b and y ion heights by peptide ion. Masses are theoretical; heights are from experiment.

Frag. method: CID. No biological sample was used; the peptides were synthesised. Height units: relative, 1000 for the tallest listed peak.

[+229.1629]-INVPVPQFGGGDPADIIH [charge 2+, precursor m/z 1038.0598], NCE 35
mass 343.25; ab 317; ann b1
mass 382.24; ab 73; ann y3
mass 447.72; ab 12; ann y9++
mass 457.30; ab 195; ann b2
mass 497.27; ab 49; ann y4
mass 549.76; ab 12; ann y11++
mass 556.37; ab 366; ann b3
mass 568.31; ab 61; ann y5
mass 653.42; ab 110; ann b4
mass 662.32; ab 24; ann y13++
mass 665.36; ab 866; ann y6
mass 711.85; ab 24; ann y14++
mass 752.49; ab 963; ann b5
mass 760.38; ab 37; ann y15++
mass 780.39; ab 110; ann y7
mass 809.91; ab 49; ann y16++
mass 837.41; ab 73; ann y8
mass 849.54; ab 61; ann b6
mass 866.94; ab 122; ann y17++
mass 894.43; ab 146; ann y9
mass 951.45; ab 256; ann y10
mass 977.60; ab 232; ann b7
mass 1098.52; ab 219; ann y11
mass 1124.67; ab 159; ann b8
mass 1181.69; ab 110; ann b9
mass 1226.58; ab 73; ann y12
mass 1238.71; ab 61; ann b10
mass 1295.73; ab 73; ann b11
mass 1323.63; ab 780; ann y13
mass 1410.76; ab 1000; ann b12
mass 1422.70; ab 24; ann y14
mass 1507.81; ab 37; ann b13
mass 1519.75; ab 488; ann y15
mass 1578.85; ab 61; ann b14
mass 1618.82; ab 146; ann y16
mass 1693.87; ab 122; ann b15
mass 1732.87; ab 73; ann y17
mass 1806.96; ab 134; ann b16
mass 1920.04; ab 354; ann b17

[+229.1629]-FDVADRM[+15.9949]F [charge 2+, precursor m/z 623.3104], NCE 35
mass 377.24; ab 10; ann b1
mass 467.25; ab 50; ann b6++
mass 469.22; ab 40; ann y3
mass 492.27; ab 70; ann b2
mass 540.77; ab 60; ann b7++
mass 591.33; ab 1000; ann b3
mass 754.36; ab 40; ann y6
mass 777.40; ab 80; ann b5

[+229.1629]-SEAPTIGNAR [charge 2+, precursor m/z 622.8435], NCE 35
mass 175.12; ab 20; ann y1
mass 246.16; ab 30; ann y2
mass 316.18; ab 10; ann y6++
mass 317.20; ab 210; ann b1
mass 360.20; ab 20; ann y3
mass 364.71; ab 30; ann y7++
mass 400.22; ab 120; ann y8++
mass 417.22; ab 120; ann y4
mass 446.24; ab 1000; ann b2
mass 517.28; ab 810; ann b3
mass 530.30; ab 90; ann y5
mass 631.35; ab 50; ann y6
mass 715.38; ab 480; ann b5
mass 728.40; ab 960; ann y7
mass 799.44; ab 910; ann y8
mass 828.47; ab 370; ann b6
mass 885.49; ab 210; ann b7
mass 928.48; ab 280; ann y9
mass 999.53; ab 220; ann b8
mass 1070.57; ab 240; ann b9

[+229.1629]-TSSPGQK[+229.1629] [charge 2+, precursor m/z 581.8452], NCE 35
mass 329.71; ab 50; ann y4++
mass 331.22; ab 230; ann b1
mass 376.28; ab 230; ann y1
mass 418.25; ab 220; ann b2
mass 504.33; ab 120; ann y2
mass 505.28; ab 570; ann b3
mass 561.36; ab 90; ann y3
mass 658.41; ab 1000; ann y4
mass 659.36; ab 260; ann b5
mass 745.44; ab 270; ann y5
mass 787.41; ab 160; ann b6
mass 832.47; ab 480; ann y6

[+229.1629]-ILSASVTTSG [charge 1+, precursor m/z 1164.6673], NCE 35
mass 343.25; ab 71; ann b1
mass 456.34; ab 259; ann b2
mass 543.37; ab 365; ann b3
mass 614.41; ab 482; ann b4
mass 701.44; ab 882; ann b5
mass 800.51; ab 824; ann b6
mass 822.42; ab 24; ann y9
mass 901.56; ab 1000; ann b7
mass 1002.60; ab 353; ann b8
mass 1089.64; ab 459; ann b9

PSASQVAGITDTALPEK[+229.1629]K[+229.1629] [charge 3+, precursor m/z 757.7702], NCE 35
mass 256.13; ab 10; ann b3
mass 343.16; ab 40; ann b4
mass 367.27; ab 20; ann y2++
mass 376.28; ab 80; ann y1
mass 471.22; ab 70; ann b5
mass 480.32; ab 280; ann y4++
mass 536.86; ab 90; ann y5++
mass 570.29; ab 140; ann b6
mass 572.38; ab 80; ann y6++
mass 622.90; ab 280; ann y7++
mass 641.33; ab 110; ann b7
mass 680.42; ab 170; ann y8++
mass 698.35; ab 40; ann b8
mass 730.94; ab 710; ann y9++
mass 733.53; ab 20; ann y2
mass 787.48; ab 130; ann y10++
mass 811.43; ab 90; ann b9
mass 815.99; ab 860; ann y11++
mass 851.51; ab 1000; ann y12++
mass 901.05; ab 360; ann y13++
mass 912.48; ab 30; ann b10
mass 948.52; ab 30; ann b17++
mass 959.63; ab 120; ann y4
mass 965.07; ab 130; ann y14++
mass 1008.59; ab 150; ann y15++
mass 1027.51; ab 70; ann b11
mass 1044.11; ab 80; ann y16++
mass 1072.71; ab 30; ann y5
mass 1087.63; ab 50; ann y17++
mass 1199.59; ab 10; ann b13
mass 1312.67; ab 40; ann b14
mass 1359.82; ab 50; ann y8

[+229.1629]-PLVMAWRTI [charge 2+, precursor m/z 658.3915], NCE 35
mass 389.25; ab 50; ann y3
mass 440.31; ab 250; ann b2
mass 495.28; ab 50; ann y8++
mass 539.38; ab 375; ann b3
mass 542.32; ab 900; ann b7++
mass 575.33; ab 150; ann y4
mass 592.84; ab 1000; ann b8++
mass 646.37; ab 125; ann y5
mass 670.42; ab 175; ann b4
mass 741.45; ab 400; ann b5
mass 777.41; ab 275; ann y6
mass 876.48; ab 200; ann y7
mass 927.53; ab 150; ann b6
mass 989.56; ab 75; ann y8

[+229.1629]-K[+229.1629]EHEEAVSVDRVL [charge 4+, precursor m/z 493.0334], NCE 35
mass 301.19; ab 30; ann y5++
mass 328.20; ab 40; ann b4+++
mass 344.70; ab 80; ann y6++
mass 358.74; ab 10; ann b2++
mass 371.21; ab 280; ann b5+++
mass 387.27; ab 40; ann y3
mass 394.24; ab 60; ann y7++
mass 394.89; ab 1000; ann b6+++
mass 418.55; ab 410; ann y11+++
mass 427.27; ab 380; ann b3++
mass 427.91; ab 240; ann b7+++
mass 429.76; ab 20; ann y8++
mass 456.92; ab 290; ann b8+++
mass 502.30; ab 320; ann y4
mass 528.29; ab 20; ann b10+++
mass 556.31; ab 120; ann b5++
mass 558.80; ab 10; ann y10++
mass 580.32; ab 40; ann b11+++
mass 591.83; ab 990; ann b6++
mass 601.37; ab 200; ann y5
mass 613.34; ab 190; ann b12+++
mass 627.33; ab 10; ann y11++
mass 641.36; ab 460; ann b7++
mass 684.88; ab 130; ann b8++
mass 688.40; ab 610; ann y6
mass 787.47; ab 60; ann y7
mass 858.50; ab 20; ann y8